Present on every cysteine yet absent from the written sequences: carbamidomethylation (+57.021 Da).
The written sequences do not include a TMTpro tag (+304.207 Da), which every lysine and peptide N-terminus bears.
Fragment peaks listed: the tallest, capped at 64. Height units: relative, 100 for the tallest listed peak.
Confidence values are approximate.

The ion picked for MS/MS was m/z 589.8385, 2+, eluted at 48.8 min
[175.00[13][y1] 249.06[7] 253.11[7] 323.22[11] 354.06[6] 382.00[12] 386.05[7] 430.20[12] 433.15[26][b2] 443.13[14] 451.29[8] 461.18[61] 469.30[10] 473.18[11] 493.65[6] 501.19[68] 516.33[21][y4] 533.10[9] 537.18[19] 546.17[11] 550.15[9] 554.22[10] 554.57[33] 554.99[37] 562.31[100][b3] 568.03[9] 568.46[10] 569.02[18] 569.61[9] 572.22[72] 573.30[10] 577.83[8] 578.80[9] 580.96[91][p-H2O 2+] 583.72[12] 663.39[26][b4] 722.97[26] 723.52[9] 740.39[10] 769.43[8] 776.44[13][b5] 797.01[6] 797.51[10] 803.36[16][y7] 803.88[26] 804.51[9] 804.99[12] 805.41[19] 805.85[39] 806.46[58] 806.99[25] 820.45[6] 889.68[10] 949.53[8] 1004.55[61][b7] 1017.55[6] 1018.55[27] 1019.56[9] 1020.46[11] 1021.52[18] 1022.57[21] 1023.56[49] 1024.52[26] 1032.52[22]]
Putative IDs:
#1 AGETLVER (95%)
Share of listed intensity explained: 27%
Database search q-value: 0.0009
Source protein: cAMP-binding proteins-catabolite gene activator and regulatory subunit of cAMP-dependent protein kinase (KY5_0683, A0A291Q1T7)
Species: Streptomyces formicae
Precursor neutral mass: 1177.662 Da

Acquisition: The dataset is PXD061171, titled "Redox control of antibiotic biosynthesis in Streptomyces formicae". The biological source of the sample is Streptomyces formicae. Conditions of this sample: material: whole-cell biomass; medium: SFM agar; time: 5 days growth. Protein digestion was performed with trypsin. The peptide ions were fragmented by CID; the mass spectrometer was Orbitrap Eclipse. The fragment scans are low resolution (about ±0.5 m/z).